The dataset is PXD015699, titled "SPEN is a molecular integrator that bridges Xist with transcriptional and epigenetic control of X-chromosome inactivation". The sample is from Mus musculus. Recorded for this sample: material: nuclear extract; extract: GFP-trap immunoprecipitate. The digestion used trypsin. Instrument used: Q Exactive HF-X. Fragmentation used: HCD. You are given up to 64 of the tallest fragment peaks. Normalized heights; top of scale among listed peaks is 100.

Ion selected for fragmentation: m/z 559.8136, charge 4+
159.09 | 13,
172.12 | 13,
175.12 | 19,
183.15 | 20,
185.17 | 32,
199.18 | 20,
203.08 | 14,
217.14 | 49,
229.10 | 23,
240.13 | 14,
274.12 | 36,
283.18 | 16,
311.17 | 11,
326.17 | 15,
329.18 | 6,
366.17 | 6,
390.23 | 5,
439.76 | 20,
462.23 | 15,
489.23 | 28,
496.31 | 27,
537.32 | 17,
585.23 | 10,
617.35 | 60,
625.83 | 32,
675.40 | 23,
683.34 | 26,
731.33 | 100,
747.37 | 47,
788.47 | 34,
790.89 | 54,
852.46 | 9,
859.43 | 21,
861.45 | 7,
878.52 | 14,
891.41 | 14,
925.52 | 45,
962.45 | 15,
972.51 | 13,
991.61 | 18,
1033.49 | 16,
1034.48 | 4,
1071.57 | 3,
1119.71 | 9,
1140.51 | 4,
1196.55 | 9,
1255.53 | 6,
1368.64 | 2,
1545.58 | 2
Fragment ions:
462.23,y3 +WEK
731.33,y6 +PGD
366.17,y6^2+
859.43,y7 +K
972.51,y8 +L
925.52,y17^2+
617.35,y17^3+
274.12,b3 +AAM
283.18,int. KPG
159.09,Imm-W
Best hit: AAMLPGARKPATVLKPGDWEK (strong)
Mods: none; Molecular formula: C101H166N28O27S; Monoisotopic mass: 2235.2198 Da; Precursor error: +2.5 ppm; Matched intensity: 32%; From protein: 5'-3' exoribonuclease 2 (Xrn2, Q9DBR1); Position in protein: 768-788; Organism: Mus musculus; Measured neutral mass: 2235.225 Da; Residues whose order the peaks leave open: A1-M3, P5-V13, P16-D18, W19-K21